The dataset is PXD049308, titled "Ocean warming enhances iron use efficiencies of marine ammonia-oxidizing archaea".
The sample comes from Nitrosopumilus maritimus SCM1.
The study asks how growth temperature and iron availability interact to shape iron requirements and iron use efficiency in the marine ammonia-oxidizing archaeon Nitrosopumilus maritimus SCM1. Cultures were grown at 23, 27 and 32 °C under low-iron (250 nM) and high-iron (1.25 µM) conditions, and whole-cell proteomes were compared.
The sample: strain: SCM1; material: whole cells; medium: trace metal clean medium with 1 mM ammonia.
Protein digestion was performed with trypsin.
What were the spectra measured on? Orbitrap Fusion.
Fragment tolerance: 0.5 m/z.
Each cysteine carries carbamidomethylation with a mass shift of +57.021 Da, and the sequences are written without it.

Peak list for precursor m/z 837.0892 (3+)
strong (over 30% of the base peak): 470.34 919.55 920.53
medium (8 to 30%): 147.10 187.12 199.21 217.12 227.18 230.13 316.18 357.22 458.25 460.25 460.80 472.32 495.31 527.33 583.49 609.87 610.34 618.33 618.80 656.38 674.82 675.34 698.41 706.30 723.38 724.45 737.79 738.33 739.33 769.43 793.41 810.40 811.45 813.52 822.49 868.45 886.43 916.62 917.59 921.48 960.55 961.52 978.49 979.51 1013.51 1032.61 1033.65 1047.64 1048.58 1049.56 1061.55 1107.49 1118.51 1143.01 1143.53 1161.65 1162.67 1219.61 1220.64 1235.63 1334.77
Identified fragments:
ion	m/z
y1 +K	147.10
y4 +NSF	495.31
y5 +D	610.34
y6 +L	723.38
y7 +V	822.49
y8 +P	919.55
y8^2	460.25
y9 +L	1032.61
y10 +E	1161.65
b3 +TAG	230.13
b5 +ID	458.25
b11	1235.63
b11^2	618.33
b12^2 +L	674.82
b7-NH3	698.41
y6 M+1	724.45
y8 M+1	920.53
y9 M+1	1033.65
y10 M+1	1162.67
Top candidate: TAGIDKENYENLELPVLDNSFK
Chance of being right: 0.99
Modifications: none | Explained intensity: 39% | Backbone bonds with an ion: 11 of 21 | Protein: Metallophosphoesterase (Nmar_1212, A9A5V3) | Residues: 137-158